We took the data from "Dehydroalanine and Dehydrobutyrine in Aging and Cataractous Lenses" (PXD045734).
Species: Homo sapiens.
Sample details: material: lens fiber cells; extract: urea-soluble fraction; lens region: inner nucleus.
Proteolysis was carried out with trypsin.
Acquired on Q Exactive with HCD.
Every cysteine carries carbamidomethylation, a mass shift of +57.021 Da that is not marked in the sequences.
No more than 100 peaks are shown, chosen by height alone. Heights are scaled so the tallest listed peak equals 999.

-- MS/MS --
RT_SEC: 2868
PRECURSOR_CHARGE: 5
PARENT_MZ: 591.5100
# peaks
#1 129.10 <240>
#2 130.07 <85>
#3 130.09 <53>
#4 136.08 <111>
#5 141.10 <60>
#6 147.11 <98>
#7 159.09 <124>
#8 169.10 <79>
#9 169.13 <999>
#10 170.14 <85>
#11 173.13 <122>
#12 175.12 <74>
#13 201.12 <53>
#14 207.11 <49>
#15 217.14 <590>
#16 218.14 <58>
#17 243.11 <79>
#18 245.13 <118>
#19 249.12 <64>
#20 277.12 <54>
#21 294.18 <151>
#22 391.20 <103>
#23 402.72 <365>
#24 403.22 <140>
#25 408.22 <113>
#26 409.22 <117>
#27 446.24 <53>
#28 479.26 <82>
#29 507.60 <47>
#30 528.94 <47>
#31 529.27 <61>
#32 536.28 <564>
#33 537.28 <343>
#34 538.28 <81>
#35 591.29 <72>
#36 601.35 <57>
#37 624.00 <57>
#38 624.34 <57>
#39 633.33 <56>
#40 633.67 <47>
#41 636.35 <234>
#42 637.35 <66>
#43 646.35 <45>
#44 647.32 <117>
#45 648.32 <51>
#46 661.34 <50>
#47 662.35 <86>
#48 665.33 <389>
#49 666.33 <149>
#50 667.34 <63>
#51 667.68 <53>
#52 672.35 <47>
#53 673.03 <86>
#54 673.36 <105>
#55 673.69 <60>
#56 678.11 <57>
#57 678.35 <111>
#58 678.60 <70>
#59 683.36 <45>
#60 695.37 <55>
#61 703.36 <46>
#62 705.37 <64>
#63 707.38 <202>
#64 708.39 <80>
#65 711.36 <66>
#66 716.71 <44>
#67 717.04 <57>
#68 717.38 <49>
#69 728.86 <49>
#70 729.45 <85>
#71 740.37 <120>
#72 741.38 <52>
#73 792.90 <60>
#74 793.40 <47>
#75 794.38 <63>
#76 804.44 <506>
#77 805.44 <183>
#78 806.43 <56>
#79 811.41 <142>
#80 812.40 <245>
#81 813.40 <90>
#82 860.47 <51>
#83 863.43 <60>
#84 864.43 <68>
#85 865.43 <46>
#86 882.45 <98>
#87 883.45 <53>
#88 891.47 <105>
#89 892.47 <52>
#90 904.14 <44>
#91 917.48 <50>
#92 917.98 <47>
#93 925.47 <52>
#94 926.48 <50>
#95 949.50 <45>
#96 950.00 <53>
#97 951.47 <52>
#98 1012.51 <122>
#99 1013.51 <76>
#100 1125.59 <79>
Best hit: LMSFRPIKM(+15.99)DAQEHKISLFEGANFK [0.95]
Modified residues: oxidation on M9
Elemental formula: C133H209N35O37S2
Theoretical neutral mass: 2952.4990 Da
Precursor mass error: +4.9 ppm
Matched intensity: 36%
Bonds covered: 11 of 24
Protein match: Beta-crystallin B1 (CRYBB1, P53674)
Position in protein: 136-160
Precursor neutral mass: 2952.514 Da
Order not fixed by the main ion series: L1-M2, S3-K15
Annotated peaks: 217.14 -> a2, 536.28 -> y5, 665.33 -> y6, 537.28 -> y5 M+1, 812.40 -> y7, 129.10 -> y1-H2O, 294.18 -> y2, 666.33 -> y6 M+1, 1012.51 -> y9, 245.13 -> b2, 647.32 -> y6-H2O, 408.22 -> y3, 147.11 -> y1, 813.40 -> y7 M+1, 479.26 -> y4, 538.28 -> y5 M+2, 1125.59 -> y10, 243.11 -> internal-GAN, 1013.51 -> y9 M+1, 794.38 -> y7-H2O, 218.14 -> a2 M+1, 130.09 -> y1-NH3, 925.47 -> y8, 648.32 -> y6-H2O M+1, 926.48 -> y8 M+1